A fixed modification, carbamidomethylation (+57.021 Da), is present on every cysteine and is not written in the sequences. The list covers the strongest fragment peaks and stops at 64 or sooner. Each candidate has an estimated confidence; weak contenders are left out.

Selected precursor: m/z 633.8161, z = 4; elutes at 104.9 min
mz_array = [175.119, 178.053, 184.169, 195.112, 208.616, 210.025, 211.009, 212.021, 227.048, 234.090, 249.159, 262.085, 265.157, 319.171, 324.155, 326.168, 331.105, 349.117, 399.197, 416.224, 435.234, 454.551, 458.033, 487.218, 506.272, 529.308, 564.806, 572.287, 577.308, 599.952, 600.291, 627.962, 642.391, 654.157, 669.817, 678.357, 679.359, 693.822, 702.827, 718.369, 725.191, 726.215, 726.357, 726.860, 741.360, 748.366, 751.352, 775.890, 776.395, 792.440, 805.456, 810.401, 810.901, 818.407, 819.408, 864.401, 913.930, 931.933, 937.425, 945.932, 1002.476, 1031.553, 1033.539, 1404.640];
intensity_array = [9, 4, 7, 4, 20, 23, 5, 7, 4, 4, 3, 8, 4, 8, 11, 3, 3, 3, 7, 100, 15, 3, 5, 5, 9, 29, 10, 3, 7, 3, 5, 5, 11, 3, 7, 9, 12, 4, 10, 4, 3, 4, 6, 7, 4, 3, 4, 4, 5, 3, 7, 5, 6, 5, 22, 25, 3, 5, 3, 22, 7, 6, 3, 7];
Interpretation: KKGLEM[Oxidation]DPIDCTPPEYILPGSR - 90%
PTMs: oxidation on M6
Elemental formula: C110H178N28O36S2
Theoretical neutral mass: 2531.2400 Da
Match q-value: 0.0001
Order not fixed by the main ion series: K1-D7, P8-D10, C11-T12, P14-E15, G20-S21
Peak annotations: y(4) 416.224; y(5) 529.308; b(15)++ 864.401; b(16)++ 945.932; y(4)++ 208.616; int(PPE) 324.155; y(6) 642.391; y(10)++ 564.806; b(12)++ 702.827; y(1) 175.119; int(CT) 262.085; y(3) 319.171; b(12) 1404.640; b(17)++ 1002.476; y(7) 805.456; y(4)-NH3 399.197; y(9) 1031.553; int(PPEY) 487.218; b(7) 818.407; y(5)++ 265.157; int(CT-CO) 234.090; int(PP) 195.112; b(13)++ 751.352; b(12)-H2O++ 693.822; int(DPI) 326.168; b(16)-NH3++ 937.425; b(10)++ 572.287

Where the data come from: Species listed for the study: Homo sapiens and Mus musculus. Protease used: trypsin. The peptides were measured on Q Exactive.